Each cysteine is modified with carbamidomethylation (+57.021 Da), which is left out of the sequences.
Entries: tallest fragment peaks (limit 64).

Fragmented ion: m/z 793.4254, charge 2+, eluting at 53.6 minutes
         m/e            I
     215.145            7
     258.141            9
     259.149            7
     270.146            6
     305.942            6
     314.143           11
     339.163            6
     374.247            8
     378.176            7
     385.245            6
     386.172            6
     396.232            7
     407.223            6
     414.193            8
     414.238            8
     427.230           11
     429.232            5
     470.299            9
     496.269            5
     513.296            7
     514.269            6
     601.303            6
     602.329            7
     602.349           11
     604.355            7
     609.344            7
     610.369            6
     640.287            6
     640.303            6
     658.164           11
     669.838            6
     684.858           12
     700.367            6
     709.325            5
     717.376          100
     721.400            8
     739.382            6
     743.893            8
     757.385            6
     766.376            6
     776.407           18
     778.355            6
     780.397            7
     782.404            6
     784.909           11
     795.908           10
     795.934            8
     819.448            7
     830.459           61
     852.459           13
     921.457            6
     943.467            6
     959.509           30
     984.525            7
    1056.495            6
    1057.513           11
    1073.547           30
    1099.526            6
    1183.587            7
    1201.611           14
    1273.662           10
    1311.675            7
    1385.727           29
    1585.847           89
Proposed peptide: VTLAQNELN(deam)DLVQK
Assignment confidence: 99%
Not ruled out: -
Calculated monoisotopic mass: 1584.8359 Da
Cleavages seen: 11 of 13
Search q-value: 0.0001
Species: Flavobacterium johnsoniae
Observed mass: 1584.836 Da
Residues whose order the peaks leave open: L3-A4, Q13-K14
Explained peaks: 374.247 is y3, 602.349 is y5, 717.376 is y6, 830.459 is y7, 959.509 is y8, 1073.547 is y9, 1201.611 is y10, 601.303 is y10^2, 1385.727 is y12, 743.893 is y13^2, 385.245 is b4, 513.296 is b5, 1099.526 is b10, 1311.675 is b12, 258.141 is y2-NH3, 470.299 is y4-NH3, 407.223 is y7-NH3^2, 1183.587 is y10-H2O, 684.858 is y12-NH3^2, 496.269 is b5-NH3, 609.344 is b6-H2O, 852.459 is b8-NH3, 784.909 is precursor-NH3^2, 1585.847 is precursor, 314.143 is internal-AQN, 414.238 is internal-TLAQ, 427.230 is internal-LAQN

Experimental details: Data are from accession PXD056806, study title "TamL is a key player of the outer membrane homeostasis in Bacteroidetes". The material is from Flavobacterium johnsoniae. Sample details: medium: CYE medium. Enzyme used for proteolysis: trypsin. Which instrument? timsTOF Pro.